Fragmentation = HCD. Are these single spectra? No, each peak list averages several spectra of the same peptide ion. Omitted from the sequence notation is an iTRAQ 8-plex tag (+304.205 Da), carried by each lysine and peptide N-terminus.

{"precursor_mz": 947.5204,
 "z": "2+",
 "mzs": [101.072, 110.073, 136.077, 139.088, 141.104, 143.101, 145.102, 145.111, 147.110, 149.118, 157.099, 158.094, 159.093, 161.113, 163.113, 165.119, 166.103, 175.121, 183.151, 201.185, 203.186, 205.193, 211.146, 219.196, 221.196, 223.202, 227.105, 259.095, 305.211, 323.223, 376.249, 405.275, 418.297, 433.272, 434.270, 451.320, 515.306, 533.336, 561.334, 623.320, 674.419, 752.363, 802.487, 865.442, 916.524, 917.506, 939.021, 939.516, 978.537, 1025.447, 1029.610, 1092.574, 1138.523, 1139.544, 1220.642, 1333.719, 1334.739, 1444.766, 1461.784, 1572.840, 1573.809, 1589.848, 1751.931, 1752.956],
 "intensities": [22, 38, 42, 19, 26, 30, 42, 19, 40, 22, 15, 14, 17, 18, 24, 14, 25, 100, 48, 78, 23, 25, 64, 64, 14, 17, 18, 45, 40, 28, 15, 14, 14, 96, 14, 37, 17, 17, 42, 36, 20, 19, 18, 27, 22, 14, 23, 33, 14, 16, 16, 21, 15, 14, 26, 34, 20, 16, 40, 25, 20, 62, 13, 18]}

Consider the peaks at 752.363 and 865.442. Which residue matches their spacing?
Difference 113.079, in line with leucine or isoleucine (L/I) (residue mass 113.084).

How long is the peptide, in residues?
13 amino acid residues.

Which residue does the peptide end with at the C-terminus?
Arginine [R].

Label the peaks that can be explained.
175.12 y1; 433.27 b1; 561.33 b2; 305.21 tag ion; 1461.78 y12; 623.32 y5; 1333.72 y11; 939.52 parent-NH3++ isotope; 865.44 y7; 1220.64 y10; 939.02 parent-NH3++; 101.07 imm(Q); 916.52 b5; 1092.57 y9; 674.42 b3; 1334.74 y11 isotope; 752.36 y6; 802.49 b4; 533.34 a2; 1444.77 y12-NH3; 1029.61 b6; 405.28 a1; 158.09 y1-NH3; 978.54 y8; 434.27 b1 isotope

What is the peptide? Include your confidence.
QQLQNIIETAFER, high, 99%